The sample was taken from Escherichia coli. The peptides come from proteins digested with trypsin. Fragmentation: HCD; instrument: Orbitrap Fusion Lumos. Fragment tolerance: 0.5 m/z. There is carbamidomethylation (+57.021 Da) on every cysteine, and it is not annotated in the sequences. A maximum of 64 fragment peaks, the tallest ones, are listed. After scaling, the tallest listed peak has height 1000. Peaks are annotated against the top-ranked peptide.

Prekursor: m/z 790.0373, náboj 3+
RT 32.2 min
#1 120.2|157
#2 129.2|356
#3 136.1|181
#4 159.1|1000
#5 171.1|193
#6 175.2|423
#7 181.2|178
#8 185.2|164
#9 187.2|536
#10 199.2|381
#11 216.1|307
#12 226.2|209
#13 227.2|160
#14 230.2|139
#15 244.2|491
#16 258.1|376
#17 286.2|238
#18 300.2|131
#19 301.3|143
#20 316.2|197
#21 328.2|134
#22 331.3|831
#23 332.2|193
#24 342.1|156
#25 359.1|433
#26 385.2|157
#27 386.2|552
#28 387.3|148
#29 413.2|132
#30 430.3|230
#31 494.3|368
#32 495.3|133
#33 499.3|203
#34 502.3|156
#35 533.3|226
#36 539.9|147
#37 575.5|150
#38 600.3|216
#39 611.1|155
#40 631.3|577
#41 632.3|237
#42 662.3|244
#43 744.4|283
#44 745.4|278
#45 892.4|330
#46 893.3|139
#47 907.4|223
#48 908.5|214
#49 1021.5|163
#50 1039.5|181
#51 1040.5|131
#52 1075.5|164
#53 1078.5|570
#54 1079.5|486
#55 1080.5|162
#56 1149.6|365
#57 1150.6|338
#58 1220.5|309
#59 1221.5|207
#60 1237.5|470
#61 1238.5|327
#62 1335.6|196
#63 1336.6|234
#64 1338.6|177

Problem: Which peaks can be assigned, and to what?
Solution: 120.2 is F immonium, 159.1 is a_2, 175.2 is y_1, 187.2 is b_2, 316.2 is b_3, 331.3 is y_3, 385.2 is b_4-H2O, 533.3 is y_5, 662.3 is y_6, 892.4 is y_8, 893.3 is y_8 13C, 1021.5 is y_9-H2O, 1039.5 is y_9, 1040.5 is y_9 13C, 1237.5 is y_11, 1238.5 is y_11 13C, 1338.6 is y_12

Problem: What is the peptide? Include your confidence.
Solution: SVESEPCKITPTFTEESDGVR - 99%

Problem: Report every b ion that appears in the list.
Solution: b2 and b3.

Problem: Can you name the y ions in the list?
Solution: y1, y3, y5, y6, y8, y9, y11 and y12.

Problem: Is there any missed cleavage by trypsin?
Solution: Uncut after K8; total 1.